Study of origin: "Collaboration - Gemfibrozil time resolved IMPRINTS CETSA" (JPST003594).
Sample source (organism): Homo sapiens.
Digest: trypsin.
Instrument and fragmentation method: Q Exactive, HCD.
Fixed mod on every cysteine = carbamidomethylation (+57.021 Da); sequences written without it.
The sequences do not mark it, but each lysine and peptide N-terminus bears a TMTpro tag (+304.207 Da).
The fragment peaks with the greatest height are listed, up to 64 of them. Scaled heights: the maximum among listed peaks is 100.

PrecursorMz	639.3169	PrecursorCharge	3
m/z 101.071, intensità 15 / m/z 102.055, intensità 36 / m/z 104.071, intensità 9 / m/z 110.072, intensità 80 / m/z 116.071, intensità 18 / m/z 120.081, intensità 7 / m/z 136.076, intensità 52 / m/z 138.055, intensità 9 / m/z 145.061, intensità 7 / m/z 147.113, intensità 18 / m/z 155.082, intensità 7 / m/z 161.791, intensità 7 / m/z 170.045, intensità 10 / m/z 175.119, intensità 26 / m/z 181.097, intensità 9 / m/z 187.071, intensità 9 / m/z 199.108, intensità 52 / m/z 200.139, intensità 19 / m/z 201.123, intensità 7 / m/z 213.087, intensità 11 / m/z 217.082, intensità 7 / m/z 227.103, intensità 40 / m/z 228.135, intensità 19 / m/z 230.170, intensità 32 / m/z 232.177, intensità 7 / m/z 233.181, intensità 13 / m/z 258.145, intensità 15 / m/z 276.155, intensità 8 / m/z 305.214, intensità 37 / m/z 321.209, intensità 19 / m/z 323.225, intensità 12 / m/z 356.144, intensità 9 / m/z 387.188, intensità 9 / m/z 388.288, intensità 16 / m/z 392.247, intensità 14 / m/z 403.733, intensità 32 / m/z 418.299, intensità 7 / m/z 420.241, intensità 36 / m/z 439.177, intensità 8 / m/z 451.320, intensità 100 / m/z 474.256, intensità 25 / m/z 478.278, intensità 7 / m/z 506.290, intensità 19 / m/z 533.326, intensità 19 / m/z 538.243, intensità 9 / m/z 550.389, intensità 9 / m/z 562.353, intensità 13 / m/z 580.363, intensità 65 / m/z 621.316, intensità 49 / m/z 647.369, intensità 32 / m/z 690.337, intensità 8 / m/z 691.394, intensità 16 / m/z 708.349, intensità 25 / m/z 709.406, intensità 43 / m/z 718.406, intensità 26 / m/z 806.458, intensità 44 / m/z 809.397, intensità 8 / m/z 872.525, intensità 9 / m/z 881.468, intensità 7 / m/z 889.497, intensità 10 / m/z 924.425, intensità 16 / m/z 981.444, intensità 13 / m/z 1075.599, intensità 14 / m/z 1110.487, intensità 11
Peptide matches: {"SNDSTDGEPEEK": "high"}
Mods: only the fixed ones | Formula: C66[13C]14H128N16[15N]4O33 | Cleavages seen: 11 of 11 | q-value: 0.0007 | Protein match: TATA-binding protein-associated factor 172 (BTAF1, O14981) | Organism: Homo sapiens | Order taken from the database: none
Fragment annotation:
m/z 451.320: y1
m/z 580.363: y2
m/z 709.406: y3
m/z 806.458: y4
m/z 403.733: y4^2
m/z 392.247: b1
m/z 506.290: b2
m/z 621.316: b3
m/z 708.349: b4
m/z 809.397: b5
m/z 924.425: b6
m/z 981.444: b7
m/z 1110.487: b8
m/z 562.353: y2-H2O
m/z 691.394: y3-H2O
m/z 690.337: b4-H2O
m/z 356.144: internal EPE
m/z 102.055: imm E
m/z 305.214: intact tag